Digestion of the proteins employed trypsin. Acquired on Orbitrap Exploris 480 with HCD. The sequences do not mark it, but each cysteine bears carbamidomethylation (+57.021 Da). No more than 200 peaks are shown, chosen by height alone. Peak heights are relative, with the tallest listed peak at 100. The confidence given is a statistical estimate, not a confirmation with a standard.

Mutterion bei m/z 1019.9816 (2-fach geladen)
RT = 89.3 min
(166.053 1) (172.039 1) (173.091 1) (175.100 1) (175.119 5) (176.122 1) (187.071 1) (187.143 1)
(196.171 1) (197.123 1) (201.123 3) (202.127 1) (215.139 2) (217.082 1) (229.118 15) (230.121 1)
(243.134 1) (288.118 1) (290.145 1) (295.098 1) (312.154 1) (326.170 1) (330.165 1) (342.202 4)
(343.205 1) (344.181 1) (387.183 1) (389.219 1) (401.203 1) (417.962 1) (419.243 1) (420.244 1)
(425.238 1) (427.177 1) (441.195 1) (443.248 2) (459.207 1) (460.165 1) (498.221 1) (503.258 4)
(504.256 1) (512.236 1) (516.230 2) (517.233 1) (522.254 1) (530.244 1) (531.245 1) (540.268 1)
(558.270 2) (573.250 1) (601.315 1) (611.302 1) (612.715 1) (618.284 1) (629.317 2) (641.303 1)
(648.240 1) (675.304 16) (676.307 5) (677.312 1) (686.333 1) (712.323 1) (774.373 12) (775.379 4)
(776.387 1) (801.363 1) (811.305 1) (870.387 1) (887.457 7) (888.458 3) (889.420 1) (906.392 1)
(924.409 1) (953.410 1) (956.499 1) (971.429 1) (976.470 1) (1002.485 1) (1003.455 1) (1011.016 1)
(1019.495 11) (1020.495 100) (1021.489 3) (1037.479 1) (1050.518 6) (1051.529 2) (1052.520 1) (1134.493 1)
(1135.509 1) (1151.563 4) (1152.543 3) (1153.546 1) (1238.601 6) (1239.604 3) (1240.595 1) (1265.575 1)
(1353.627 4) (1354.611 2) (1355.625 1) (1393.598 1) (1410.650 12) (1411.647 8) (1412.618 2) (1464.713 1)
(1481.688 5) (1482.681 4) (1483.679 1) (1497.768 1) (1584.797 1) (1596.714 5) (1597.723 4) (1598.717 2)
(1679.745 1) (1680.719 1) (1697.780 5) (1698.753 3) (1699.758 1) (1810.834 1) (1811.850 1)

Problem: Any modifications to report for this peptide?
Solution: None.

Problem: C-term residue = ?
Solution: Arginine [R].

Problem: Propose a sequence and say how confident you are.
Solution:
#1 VEITDAGDSTYIVGDNVDR, 0.99

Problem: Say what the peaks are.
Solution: 175.119 y1+, 290.145 y2+, 389.219 y3+, 503.258 y4+, 618.284 y5+, 675.304 y6+, 774.373 y7+, 887.457 y8+, 1050.518 y9+, 1151.563 y10+, 1238.601 y11+, 1353.627 y12+, 1410.650 y13+, 1481.688 y14+, 1596.714 y15+, 1810.834 y17+, 229.118 b2+, 342.202 b3+, 443.248 b4+, 558.270 b5+, 629.317 b6+, 686.333 b7+, 801.363 b8+, 1265.575 b12+, 1679.745 y16-H2O+, 1680.719 y16-NH3+, 425.238 b4-H2O+, 540.268 b5-H2O+, 611.302 b6-H2O+, 870.387 b9-H2O+, 971.429 b10-H2O+, 1134.493 b11-H2O+, 201.123 a2+, 601.315 a6+, 187.071 DA internal, 187.143 IT-CO internal, 215.139 IT internal, 217.082 TD internal, 243.134 EI internal, 288.118 TDA internal, 312.154 ITD-H2O internal, 326.170 EIT-H2O internal, 330.165 ITD internal, 344.181 EIT internal, 401.203 ITDA internal, 459.207 EITD internal, 176.122 y1+ iso1, 202.127 a2+ iso1, 230.121 b2+ iso1, 343.205 b3+ iso1, 676.307 y6+ iso1, 677.312 y6+ iso2, 775.379 y7+ iso1, 776.387 y7+ iso2, 888.458 y8+ iso1, 1051.529 y9+ iso1, 1239.604 y11+ iso1, 1411.647 y13+ iso1, 1482.681 y14+ iso1, 1483.679 y14+ iso2, 1597.723 y15+ iso1, 1598.717 y15+ iso2, 1811.850 y17+ iso1

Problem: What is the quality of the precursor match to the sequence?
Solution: -0.2 ppm, based on a calculated m/z of 1019.9818.

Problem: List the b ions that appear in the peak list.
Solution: b2, b3, b4, b5, b6, b7, b8 and b12.

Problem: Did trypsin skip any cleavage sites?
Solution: None present.

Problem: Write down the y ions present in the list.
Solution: y1, y2, y3, y4, y5, y6, y7, y8, y9, y10, y11, y12, y13, y14, y15 and y17.